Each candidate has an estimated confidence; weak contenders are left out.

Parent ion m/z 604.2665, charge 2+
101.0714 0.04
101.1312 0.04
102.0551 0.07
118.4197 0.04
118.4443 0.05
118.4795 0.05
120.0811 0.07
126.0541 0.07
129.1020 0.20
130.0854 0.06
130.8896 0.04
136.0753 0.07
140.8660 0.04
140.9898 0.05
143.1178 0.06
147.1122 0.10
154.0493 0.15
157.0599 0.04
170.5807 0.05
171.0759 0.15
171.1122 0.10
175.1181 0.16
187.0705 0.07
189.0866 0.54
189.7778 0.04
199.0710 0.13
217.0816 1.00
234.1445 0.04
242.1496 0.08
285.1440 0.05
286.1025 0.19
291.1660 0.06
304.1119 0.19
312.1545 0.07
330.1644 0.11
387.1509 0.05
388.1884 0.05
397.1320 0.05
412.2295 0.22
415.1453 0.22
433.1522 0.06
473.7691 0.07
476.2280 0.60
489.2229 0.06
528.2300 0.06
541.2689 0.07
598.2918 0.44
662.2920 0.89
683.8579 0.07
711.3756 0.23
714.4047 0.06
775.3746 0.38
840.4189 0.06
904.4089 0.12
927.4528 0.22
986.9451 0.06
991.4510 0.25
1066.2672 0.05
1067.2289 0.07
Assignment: SESELGEPM(ox)GR
Assignment confidence: 99%
Modified residues: oxidation on M9; Elemental formula: C47H78N14O21S; Calculated monoisotopic mass: 1206.5187 Da; Precursor mass error: -0.2 ppm; Intensity explained: 75%; Bonds covered: 6 of 10; Precursor neutral mass: 1206.518 Da; Residues the ladder does not order: S1-E2, G6-E7, P8-G10
Peak assignments:
mz,ion
102.0551,E immonium
143.1178,internal LG-CO
171.1122,internal LG
175.1181,y1+
187.0705,internal GE
189.0866,a2+
199.0710,b2-H2O+
217.0816,b2+
286.1025,b3-H2O+
304.1119,b3+
312.1545,internal SEL-H2O
330.1644,internal SEL
388.1884,y7++
412.2295,y4-CH4SO+
415.1453,b4-H2O+
433.1522,b4+
476.2280,y4+
528.2300,b5-H2O+
541.2689,y5-CH4SO+
598.2918,y6-CH4SO+
662.2920,y6+
711.3756,y7-CH4SO+
775.3746,y7+
840.4189,y8-CH4SO+
904.4089,y8+
927.4528,y9-CH4SO+
991.4510,y9+

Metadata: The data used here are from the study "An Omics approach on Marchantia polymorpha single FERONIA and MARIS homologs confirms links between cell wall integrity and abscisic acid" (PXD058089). Taxon: Marchantia polymorpha. Protease: trypsin. Fragmentation was carried out by HCD, with Q Exactive Plus as the instrument.